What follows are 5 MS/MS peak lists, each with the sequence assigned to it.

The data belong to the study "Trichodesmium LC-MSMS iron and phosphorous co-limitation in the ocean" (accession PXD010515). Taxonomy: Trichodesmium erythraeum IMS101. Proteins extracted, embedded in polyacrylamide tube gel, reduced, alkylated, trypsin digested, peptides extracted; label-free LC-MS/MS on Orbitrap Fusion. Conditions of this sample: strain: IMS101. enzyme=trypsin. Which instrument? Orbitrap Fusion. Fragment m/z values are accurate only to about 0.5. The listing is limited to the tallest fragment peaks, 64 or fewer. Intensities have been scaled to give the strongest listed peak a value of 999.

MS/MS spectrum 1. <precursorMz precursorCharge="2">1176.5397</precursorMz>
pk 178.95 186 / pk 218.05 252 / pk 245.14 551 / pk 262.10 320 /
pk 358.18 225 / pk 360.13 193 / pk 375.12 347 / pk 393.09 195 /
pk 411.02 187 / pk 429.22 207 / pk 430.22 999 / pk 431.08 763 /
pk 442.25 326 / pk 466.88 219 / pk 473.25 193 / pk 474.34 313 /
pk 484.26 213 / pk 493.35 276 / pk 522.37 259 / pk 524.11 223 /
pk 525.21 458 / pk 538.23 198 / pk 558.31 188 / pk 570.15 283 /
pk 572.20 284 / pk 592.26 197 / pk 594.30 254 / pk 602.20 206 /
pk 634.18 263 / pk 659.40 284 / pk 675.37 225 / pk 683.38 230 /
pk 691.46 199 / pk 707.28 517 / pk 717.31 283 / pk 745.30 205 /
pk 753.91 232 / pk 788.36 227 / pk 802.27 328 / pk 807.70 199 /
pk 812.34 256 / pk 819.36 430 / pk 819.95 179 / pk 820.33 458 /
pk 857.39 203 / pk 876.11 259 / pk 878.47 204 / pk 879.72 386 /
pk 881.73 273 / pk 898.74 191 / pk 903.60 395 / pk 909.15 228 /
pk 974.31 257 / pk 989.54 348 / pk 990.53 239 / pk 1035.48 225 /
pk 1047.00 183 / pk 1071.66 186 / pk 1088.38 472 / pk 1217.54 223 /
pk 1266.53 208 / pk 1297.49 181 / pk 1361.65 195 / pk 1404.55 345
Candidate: DEAPM(ox)LYIGEEVGIC(cam)TQPDAK [high, 90%]
Modified residues: oxidation on M5 and carbamidomethylation on C15; Bonds covered: 9 of 20; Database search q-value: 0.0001; Source protein: D-fructose 1,6-bisphosphatase class 2/sedoheptulose 1,7-bisphosphatase (Tery_0948, Q117I5); Position in protein: 61-81; Measured neutral mass: 2351.065 Da
Ion assignments:
pk 178.95 186 [?] / pk 218.05 252 [y2] / pk 245.14 551 [b2] / pk 262.10 320 [?] /
pk 358.18 225 [?] / pk 360.13 193 [?] / pk 375.12 347 [?] / pk 393.09 195 [?] /
pk 411.02 187 [?] / pk 429.22 207 [?] / pk 430.22 999 [y4] / pk 431.08 763 [?] /
pk 442.25 326 [?] / pk 466.88 219 [?] / pk 473.25 193 [?] / pk 474.34 313 [?] /
pk 484.26 213 [?] / pk 493.35 276 [?] / pk 522.37 259 [?] / pk 524.11 223 [?] /
pk 525.21 458 [?] / pk 538.23 198 [?] / pk 558.31 188 [y5] / pk 570.15 283 [?] /
pk 572.20 284 [?] / pk 592.26 197 [?] / pk 594.30 254 [?] / pk 602.20 206 [?] /
pk 634.18 263 [?] / pk 659.40 284 [y6] / pk 675.37 225 [?] / pk 683.38 230 [?] /
pk 691.46 199 [?] / pk 707.28 517 [?] / pk 717.31 283 [?] / pk 745.30 205 [?] /
pk 753.91 232 [?] / pk 788.36 227 [?] / pk 802.27 328 [?] / pk 807.70 199 [?] /
pk 812.34 256 [?] / pk 819.36 430 [y7] / pk 819.95 179 [?] / pk 820.33 458 [?] /
pk 857.39 203 [?] / pk 876.11 259 [?] / pk 878.47 204 [?] / pk 879.72 386 [?] /
pk 881.73 273 [?] / pk 898.74 191 [?] / pk 903.60 395 [?] / pk 909.15 228 [?] /
pk 974.31 257 [?] / pk 989.54 348 [y9] / pk 990.53 239 [y9 isotope] / pk 1035.48 225 [?] /
pk 1047.00 183 [?] / pk 1071.66 186 [?] / pk 1088.38 472 [y10] / pk 1217.54 223 [y11] /
pk 1266.53 208 [?] / pk 1297.49 181 [?] / pk 1361.65 195 [?] / pk 1404.55 345 [?]

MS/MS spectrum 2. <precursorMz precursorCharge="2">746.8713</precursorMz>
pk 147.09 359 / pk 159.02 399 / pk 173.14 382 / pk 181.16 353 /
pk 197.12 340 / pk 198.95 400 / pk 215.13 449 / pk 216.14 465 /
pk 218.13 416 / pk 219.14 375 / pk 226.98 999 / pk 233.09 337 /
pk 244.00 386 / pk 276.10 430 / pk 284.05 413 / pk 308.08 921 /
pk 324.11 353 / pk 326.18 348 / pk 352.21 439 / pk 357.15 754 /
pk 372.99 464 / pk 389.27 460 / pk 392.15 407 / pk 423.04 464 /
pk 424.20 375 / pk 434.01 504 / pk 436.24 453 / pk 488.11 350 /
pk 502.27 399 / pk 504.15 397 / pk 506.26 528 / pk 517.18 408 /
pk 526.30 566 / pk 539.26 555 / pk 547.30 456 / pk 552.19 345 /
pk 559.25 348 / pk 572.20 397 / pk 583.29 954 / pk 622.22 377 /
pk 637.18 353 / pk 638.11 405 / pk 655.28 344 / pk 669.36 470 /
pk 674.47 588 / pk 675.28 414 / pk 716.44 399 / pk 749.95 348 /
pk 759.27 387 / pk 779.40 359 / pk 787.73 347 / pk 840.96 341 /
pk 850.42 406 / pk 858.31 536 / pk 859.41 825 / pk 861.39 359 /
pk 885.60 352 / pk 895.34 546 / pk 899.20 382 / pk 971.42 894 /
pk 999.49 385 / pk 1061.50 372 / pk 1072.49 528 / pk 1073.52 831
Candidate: C(cam)M(ox)LTIFQFFAAK [high, 90%]
Modified residues: carbamidomethylation on C1 and oxidation on M2; Bonds covered: 8 of 11; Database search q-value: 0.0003; Source protein: 9,9'-di-cis-zeta-carotene desaturase (Tery_3954, Q10XP3); Position in protein: 194-205; Measured neutral mass: 1491.728 Da
Ion assignments:
pk 147.09 359 [y1] / pk 159.02 399 [?] / pk 173.14 382 [?] / pk 181.16 353 [?] /
pk 197.12 340 [?] / pk 198.95 400 [?] / pk 215.13 449 [?] / pk 216.14 465 [?] /
pk 218.13 416 [y2] / pk 219.14 375 [?] / pk 226.98 999 [?] / pk 233.09 337 [?] /
pk 244.00 386 [?] / pk 276.10 430 [?] / pk 284.05 413 [?] / pk 308.08 921 [b2] /
pk 324.11 353 [?] / pk 326.18 348 [?] / pk 352.21 439 [?] / pk 357.15 754 [?] /
pk 372.99 464 [?] / pk 389.27 460 [?] / pk 392.15 407 [?] / pk 423.04 464 [?] /
pk 424.20 375 [?] / pk 434.01 504 [?] / pk 436.24 453 [y4] / pk 488.11 350 [?] /
pk 502.27 399 [?] / pk 504.15 397 [b4-H2O] / pk 506.26 528 [?] / pk 517.18 408 [?] /
pk 526.30 566 [?] / pk 539.26 555 [?] / pk 547.30 456 [?] / pk 552.19 345 [?] /
pk 559.25 348 [?] / pk 572.20 397 [?] / pk 583.29 954 [y5] / pk 622.22 377 [?] /
pk 637.18 353 [?] / pk 638.11 405 [?] / pk 655.28 344 [?] / pk 669.36 470 [?] /
pk 674.47 588 [?] / pk 675.28 414 [?] / pk 716.44 399 [?] / pk 749.95 348 [?] /
pk 759.27 387 [?] / pk 779.40 359 [?] / pk 787.73 347 [?] / pk 840.96 341 [?] /
pk 850.42 406 [?] / pk 858.31 536 [y7] / pk 859.41 825 [?] / pk 861.39 359 [?] /
pk 885.60 352 [?] / pk 895.34 546 [?] / pk 899.20 382 [?] / pk 971.42 894 [y8] /
pk 999.49 385 [?] / pk 1061.50 372 [?] / pk 1072.49 528 [y9] / pk 1073.52 831 [?]

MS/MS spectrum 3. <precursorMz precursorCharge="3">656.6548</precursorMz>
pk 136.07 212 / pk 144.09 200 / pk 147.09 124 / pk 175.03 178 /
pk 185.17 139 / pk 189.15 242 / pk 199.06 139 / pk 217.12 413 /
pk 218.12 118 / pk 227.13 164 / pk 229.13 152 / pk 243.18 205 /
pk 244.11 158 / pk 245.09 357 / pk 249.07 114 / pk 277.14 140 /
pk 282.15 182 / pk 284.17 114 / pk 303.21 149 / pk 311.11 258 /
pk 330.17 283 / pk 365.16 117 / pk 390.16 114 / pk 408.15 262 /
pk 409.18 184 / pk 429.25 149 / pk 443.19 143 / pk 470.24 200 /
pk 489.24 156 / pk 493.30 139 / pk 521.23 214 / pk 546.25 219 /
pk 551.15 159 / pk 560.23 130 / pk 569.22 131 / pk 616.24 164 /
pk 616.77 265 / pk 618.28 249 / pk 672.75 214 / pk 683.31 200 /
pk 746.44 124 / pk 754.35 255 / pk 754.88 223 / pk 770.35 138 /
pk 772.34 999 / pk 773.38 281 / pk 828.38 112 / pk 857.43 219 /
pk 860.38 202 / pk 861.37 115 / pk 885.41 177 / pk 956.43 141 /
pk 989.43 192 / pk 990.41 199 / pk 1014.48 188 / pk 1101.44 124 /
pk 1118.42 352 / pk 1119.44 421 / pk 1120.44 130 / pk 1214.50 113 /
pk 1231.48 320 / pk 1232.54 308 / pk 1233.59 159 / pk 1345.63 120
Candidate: DTPFYIIEENQEWKR [very high, 99%]
Modified residues: none; Bonds covered: 13 of 14; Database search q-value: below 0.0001; Source protein: Beta-ketoacyl synthase (Tery_3819, Q10Y11); Position in protein: 399-413; Measured neutral mass: 1966.943 Da
Ion assignments:
pk 136.07 212 [immonium Y] / pk 144.09 200 [?] / pk 147.09 124 [?] / pk 175.03 178 [y1] /
pk 185.17 139 [?] / pk 189.15 242 [a2] / pk 199.06 139 [b2-H2O] / pk 217.12 413 [b2] /
pk 218.12 118 [?] / pk 227.13 164 [?] / pk 229.13 152 [?] / pk 243.18 205 [?] /
pk 244.11 158 [?] / pk 245.09 357 [y3 2+] / pk 249.07 114 [?] / pk 277.14 140 [?] /
pk 282.15 182 [?] / pk 284.17 114 [?] / pk 303.21 149 [y2] / pk 311.11 258 [?] /
pk 330.17 283 [?] / pk 365.16 117 [?] / pk 390.16 114 [?] / pk 408.15 262 [?] /
pk 409.18 184 [?] / pk 429.25 149 [?] / pk 443.19 143 [?] / pk 470.24 200 [?] /
pk 489.24 156 [y3] / pk 493.30 139 [?] / pk 521.23 214 [?] / pk 546.25 219 [?] /
pk 551.15 159 [?] / pk 560.23 130 [y8 2+] / pk 569.22 131 [?] / pk 616.24 164 [?] /
pk 616.77 265 [y9 2+] / pk 618.28 249 [y4] / pk 672.75 214 [y10 2+] / pk 683.31 200 [?] /
pk 746.44 124 [y5] / pk 754.35 255 [y11 2+] / pk 754.88 223 [?] / pk 770.35 138 [?] /
pk 772.34 999 [?] / pk 773.38 281 [?] / pk 828.38 112 [y12 2+] / pk 857.43 219 [?] /
pk 860.38 202 [y6] / pk 861.37 115 [y6 isotope] / pk 885.41 177 [?] / pk 956.43 141 [?] /
pk 989.43 192 [y7] / pk 990.41 199 [?] / pk 1014.48 188 [?] / pk 1101.44 124 [?] /
pk 1118.42 352 [y8] / pk 1119.44 421 [?] / pk 1120.44 130 [?] / pk 1214.50 113 [?] /
pk 1231.48 320 [y9] / pk 1232.54 308 [y9 isotope] / pk 1233.59 159 [?] / pk 1345.63 120 [?]

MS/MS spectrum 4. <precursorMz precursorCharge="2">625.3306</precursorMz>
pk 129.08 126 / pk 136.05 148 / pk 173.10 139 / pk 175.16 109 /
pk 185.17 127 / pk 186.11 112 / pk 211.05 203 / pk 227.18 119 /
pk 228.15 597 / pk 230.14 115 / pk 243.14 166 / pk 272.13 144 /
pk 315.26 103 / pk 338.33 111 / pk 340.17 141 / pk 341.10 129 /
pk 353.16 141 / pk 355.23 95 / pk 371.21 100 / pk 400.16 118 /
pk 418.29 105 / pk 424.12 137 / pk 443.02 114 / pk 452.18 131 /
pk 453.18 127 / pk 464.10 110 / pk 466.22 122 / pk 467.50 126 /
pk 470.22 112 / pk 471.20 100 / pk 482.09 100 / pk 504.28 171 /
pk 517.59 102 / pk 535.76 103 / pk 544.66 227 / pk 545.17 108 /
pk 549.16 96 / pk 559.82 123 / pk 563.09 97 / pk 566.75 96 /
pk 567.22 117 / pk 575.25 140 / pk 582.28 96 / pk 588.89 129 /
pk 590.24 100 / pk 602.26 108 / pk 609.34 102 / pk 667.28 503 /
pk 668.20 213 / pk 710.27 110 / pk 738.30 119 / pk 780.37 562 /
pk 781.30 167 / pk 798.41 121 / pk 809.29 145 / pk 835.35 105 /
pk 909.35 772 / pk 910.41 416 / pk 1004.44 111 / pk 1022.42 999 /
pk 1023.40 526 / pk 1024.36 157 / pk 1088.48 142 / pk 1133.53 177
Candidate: VQIELSQYNR [very high, 99%]
Modified residues: none; Bonds covered: 6 of 9; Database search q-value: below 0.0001; Source protein: Sulfatase-modifying factor enzyme-like domain-containing protein (Tery_3524, Q10YR1); Position in protein: 131-140; Measured neutral mass: 1248.647 Da
Ion assignments:
pk 129.08 126 [?] / pk 136.05 148 [immonium Y] / pk 173.10 139 [?] / pk 175.16 109 [y1] /
pk 185.17 127 [?] / pk 186.11 112 [?] / pk 211.05 203 [b2-NH3] / pk 227.18 119 [?] /
pk 228.15 597 [b2] / pk 230.14 115 [?] / pk 243.14 166 [?] / pk 272.13 144 [y2-NH3] /
pk 315.26 103 [?] / pk 338.33 111 [?] / pk 340.17 141 [?] / pk 341.10 129 [?] /
pk 353.16 141 [?] / pk 355.23 95 [?] / pk 371.21 100 [?] / pk 400.16 118 [?] /
pk 418.29 105 [?] / pk 424.12 137 [?] / pk 443.02 114 [?] / pk 452.18 131 [y3 or b4-H2O] /
pk 453.18 127 [?] / pk 464.10 110 [?] / pk 466.22 122 [?] / pk 467.50 126 [?] /
pk 470.22 112 [b4] / pk 471.20 100 [?] / pk 482.09 100 [?] / pk 504.28 171 [?] /
pk 517.59 102 [?] / pk 535.76 103 [?] / pk 544.66 227 [?] / pk 545.17 108 [?] /
pk 549.16 96 [?] / pk 559.82 123 [?] / pk 563.09 97 [?] / pk 566.75 96 [?] /
pk 567.22 117 [?] / pk 575.25 140 [?] / pk 582.28 96 [?] / pk 588.89 129 [?] /
pk 590.24 100 [?] / pk 602.26 108 [?] / pk 609.34 102 [?] / pk 667.28 503 [y5] /
pk 668.20 213 [y5 isotope] / pk 710.27 110 [?] / pk 738.30 119 [?] / pk 780.37 562 [y6] /
pk 781.30 167 [y6 isotope] / pk 798.41 121 [b7] / pk 809.29 145 [?] / pk 835.35 105 [?] /
pk 909.35 772 [y7] / pk 910.41 416 [y7 isotope] / pk 1004.44 111 [y8-H2O] / pk 1022.42 999 [y8] /
pk 1023.40 526 [y8 isotope] / pk 1024.36 157 [?] / pk 1088.48 142 [?] / pk 1133.53 177 [y9-NH3]

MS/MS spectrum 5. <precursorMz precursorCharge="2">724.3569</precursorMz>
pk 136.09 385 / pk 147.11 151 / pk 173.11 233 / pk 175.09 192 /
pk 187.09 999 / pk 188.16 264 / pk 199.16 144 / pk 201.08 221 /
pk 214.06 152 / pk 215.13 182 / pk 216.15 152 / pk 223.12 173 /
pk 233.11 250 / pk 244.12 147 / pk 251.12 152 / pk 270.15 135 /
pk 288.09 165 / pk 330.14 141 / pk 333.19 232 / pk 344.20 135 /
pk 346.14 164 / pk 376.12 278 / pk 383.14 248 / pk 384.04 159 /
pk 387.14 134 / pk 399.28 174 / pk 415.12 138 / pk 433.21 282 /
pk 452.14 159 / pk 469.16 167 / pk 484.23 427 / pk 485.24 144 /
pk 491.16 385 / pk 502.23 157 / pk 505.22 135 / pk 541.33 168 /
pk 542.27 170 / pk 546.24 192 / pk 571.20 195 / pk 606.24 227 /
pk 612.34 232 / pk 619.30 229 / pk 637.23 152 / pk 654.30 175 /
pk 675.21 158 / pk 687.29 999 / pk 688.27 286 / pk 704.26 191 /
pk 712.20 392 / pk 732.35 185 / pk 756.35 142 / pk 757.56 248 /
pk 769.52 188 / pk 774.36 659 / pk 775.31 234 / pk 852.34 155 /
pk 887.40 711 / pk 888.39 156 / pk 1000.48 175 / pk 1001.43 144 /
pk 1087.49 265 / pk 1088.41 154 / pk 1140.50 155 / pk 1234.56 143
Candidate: TLDGSELNLGDWK [high, 90%]
Modified residues: none; Bonds covered: 8 of 12; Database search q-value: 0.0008; Source protein: LamG-like jellyroll fold domain-containing protein (Tery_2255, Q112U0); Position in protein: 150-162; Measured neutral mass: 1446.699 Da
Ion assignments:
pk 136.09 385 [?] / pk 147.11 151 [y1] / pk 173.11 233 [?] / pk 175.09 192 [?] /
pk 187.09 999 [a2] / pk 188.16 264 [?] / pk 199.16 144 [?] / pk 201.08 221 [?] /
pk 214.06 152 [?] / pk 215.13 182 [b2] / pk 216.15 152 [?] / pk 223.12 173 [?] /
pk 233.11 250 [?] / pk 244.12 147 [?] / pk 251.12 152 [?] / pk 270.15 135 [?] /
pk 288.09 165 [?] / pk 330.14 141 [b3] / pk 333.19 232 [y2] / pk 344.20 135 [?] /
pk 346.14 164 [?] / pk 376.12 278 [?] / pk 383.14 248 [?] / pk 384.04 159 [?] /
pk 387.14 134 [b4] / pk 399.28 174 [?] / pk 415.12 138 [?] / pk 433.21 282 [?] /
pk 452.14 159 [?] / pk 469.16 167 [?] / pk 484.23 427 [?] / pk 485.24 144 [?] /
pk 491.16 385 [?] / pk 502.23 157 [?] / pk 505.22 135 [y4] / pk 541.33 168 [?] /
pk 542.27 170 [?] / pk 546.24 192 [?] / pk 571.20 195 [?] / pk 606.24 227 [?] /
pk 612.34 232 [?] / pk 619.30 229 [?] / pk 637.23 152 [?] / pk 654.30 175 [?] /
pk 675.21 158 [?] / pk 687.29 999 [?] / pk 688.27 286 [?] / pk 704.26 191 [?] /
pk 712.20 392 [?] / pk 732.35 185 [y6] / pk 756.35 142 [?] / pk 757.56 248 [?] /
pk 769.52 188 [?] / pk 774.36 659 [?] / pk 775.31 234 [?] / pk 852.34 155 [?] /
pk 887.40 711 [?] / pk 888.39 156 [?] / pk 1000.48 175 [b10] / pk 1001.43 144 [?] /
pk 1087.49 265 [?] / pk 1088.41 154 [?] / pk 1140.50 155 [?] / pk 1234.56 143 [?]